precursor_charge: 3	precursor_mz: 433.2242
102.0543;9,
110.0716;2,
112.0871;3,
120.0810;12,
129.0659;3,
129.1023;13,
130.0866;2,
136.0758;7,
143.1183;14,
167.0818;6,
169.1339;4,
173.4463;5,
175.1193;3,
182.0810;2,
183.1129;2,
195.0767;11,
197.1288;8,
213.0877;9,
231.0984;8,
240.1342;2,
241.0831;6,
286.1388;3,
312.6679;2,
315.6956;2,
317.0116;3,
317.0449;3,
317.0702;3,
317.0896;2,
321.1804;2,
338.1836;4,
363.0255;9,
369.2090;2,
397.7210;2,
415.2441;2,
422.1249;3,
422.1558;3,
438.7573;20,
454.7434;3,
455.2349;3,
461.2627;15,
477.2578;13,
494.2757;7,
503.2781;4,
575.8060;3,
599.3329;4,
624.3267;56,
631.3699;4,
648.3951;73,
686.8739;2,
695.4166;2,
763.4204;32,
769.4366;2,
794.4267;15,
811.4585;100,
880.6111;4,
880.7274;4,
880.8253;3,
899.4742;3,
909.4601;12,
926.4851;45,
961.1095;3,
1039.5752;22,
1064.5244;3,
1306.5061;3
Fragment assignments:
mz,ion
182.0810,y1 +Y
338.1836,y2 +R
321.1804,y4 2+ +FR
811.4585,y6 +GL
926.4851,y7 +D
1039.5752,y8 +L
477.2578,y3-NH3
624.3267,y4-NH3
312.6679,y4-NH3 2+
369.2090,y5-NH3 2+
794.4267,y6-NH3
397.7210,y6-NH3 2+
909.4601,y7-NH3
454.7434,y7-H2O 2+
455.2349,y7-NH3 2+
575.8060,y9-H2O 2+
241.0831,b2-H2O
102.0543,a1
231.0984,a2
286.1388,int LDG
112.0871,immonium R-NH3
120.0810,immonium F
136.0758,immonium Y
Likeliest peptide: EELDGLFRRY
Certainty: confident
Alternatives: none
PTMs: none
Formula: C58H88N16O18
Calculated mass: 1296.6463 Da
Precursor mass error: +3.5 ppm
Matched intensity: 53%
Cleavages seen: 6 of 9
Organism: Homo sapiens
Neutral mass: 1296.651 Da
Order taken from the database: G5-L6, F7-R8

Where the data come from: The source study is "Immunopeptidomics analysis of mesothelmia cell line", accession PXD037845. In terms of species, the sample is from Homo sapiens. The spectra come from peptides that were not subjected to protease digestion. The instrument in this experiment was Orbitrap Fusion.